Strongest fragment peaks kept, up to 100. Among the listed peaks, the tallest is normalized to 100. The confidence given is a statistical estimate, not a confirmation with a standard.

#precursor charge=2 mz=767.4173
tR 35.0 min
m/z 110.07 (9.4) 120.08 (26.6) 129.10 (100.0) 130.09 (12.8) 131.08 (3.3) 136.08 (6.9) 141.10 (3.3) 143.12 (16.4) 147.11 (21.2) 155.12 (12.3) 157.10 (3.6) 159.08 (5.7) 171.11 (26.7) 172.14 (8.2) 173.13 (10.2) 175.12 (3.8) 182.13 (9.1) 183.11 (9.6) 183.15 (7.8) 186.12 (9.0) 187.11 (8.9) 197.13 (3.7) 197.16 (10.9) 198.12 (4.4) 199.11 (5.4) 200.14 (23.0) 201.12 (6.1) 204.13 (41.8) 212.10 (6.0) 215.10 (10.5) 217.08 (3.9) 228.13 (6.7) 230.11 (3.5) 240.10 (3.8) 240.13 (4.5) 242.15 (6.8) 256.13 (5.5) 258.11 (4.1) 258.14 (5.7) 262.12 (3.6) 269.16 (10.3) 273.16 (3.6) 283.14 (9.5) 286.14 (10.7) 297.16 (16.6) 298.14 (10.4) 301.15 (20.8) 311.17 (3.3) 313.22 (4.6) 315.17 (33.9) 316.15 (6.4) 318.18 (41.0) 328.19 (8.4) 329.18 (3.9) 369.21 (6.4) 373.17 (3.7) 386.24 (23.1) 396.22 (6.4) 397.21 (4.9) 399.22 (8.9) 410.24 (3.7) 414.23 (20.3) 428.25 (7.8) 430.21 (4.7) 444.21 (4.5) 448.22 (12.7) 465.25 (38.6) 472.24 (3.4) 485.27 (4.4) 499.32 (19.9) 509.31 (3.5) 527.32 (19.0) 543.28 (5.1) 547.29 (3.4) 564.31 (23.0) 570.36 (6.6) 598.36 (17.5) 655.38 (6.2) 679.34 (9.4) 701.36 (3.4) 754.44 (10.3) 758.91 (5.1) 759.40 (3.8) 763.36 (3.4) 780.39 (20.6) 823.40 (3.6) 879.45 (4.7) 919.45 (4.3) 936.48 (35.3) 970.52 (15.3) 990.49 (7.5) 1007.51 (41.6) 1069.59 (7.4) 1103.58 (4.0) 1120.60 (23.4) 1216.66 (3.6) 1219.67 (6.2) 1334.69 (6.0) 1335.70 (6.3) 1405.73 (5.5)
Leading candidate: KADVLAGVTDVFNGK
Estimated confidence: 0.99
Monoisotopic mass: 1532.8199 Da
Error: +0.1 ppm
Backbone bonds with an ion: 14 of 14
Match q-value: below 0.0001
From protein: Peptidyl-prolyl cis-trans isomerase (fkpA, B6EPR0)
Order not shown by the fragments: none
Fragment matches:
120.08: immonium F
129.10: y1-H2O
130.09: y1-NH3
147.11: y1
157.10: int(GV)
172.14: a2
173.13: int(VT-CO)
182.13: b2-H2O
183.11: b2-NH3
186.12: y2-H2O
187.11: y2-NH3
200.14: b2
201.12: int(VT)
204.13: y2
215.10: int(DV)
217.08: int(TD)
228.13: int(AGV)
240.13: int(GVT-H2O)
242.15: int(LAG)
258.14: int(GVT)
262.12: int(FN)
286.14: int(ADV)
297.16: b3-H2O
298.14: b3-NH3
301.15: y3-NH3
315.17: b3
316.15: int(VTD)
318.18: y3
328.19: int(DVL)
329.18: int(AGVT)
369.21: b8-NH3²⁺
373.17: int(GVTD)
386.24: a4
396.22: b4-H2O
397.21: b4-NH3
399.22: int(ADVL)
414.23: b4
428.25: b9²⁺
448.22: y4-NH3
465.25: y4
499.32: a5
509.31: b5-H2O
527.32: b5
547.29: y5-NH3
564.31: y5
570.36: a6
598.36: b6
655.38: b7
679.34: y6
754.44: b8
763.36: y7-NH3
780.39: y7
879.45: y8
919.45: y9-NH3
936.48: y9
970.52: b10
990.49: y10-NH3
1007.51: y10
1069.59: b11
1103.58: y11-NH3
1120.60: y11
1216.66: b12
1219.67: y12
1334.69: y13
1335.70: y13 M+1
1405.73: y14

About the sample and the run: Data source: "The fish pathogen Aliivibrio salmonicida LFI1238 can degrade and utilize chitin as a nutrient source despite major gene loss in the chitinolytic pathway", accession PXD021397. In terms of species, the sample is from Aliivibrio salmonicida LFI1238. Sample details: strain: LFI1238; medium: minimal medium with 1% beta-chitin as sole carbon source; time: mid-exponential phase. enzyme=trypsin. The instrument in this experiment was Q Exactive; ions were fragmented by HCD.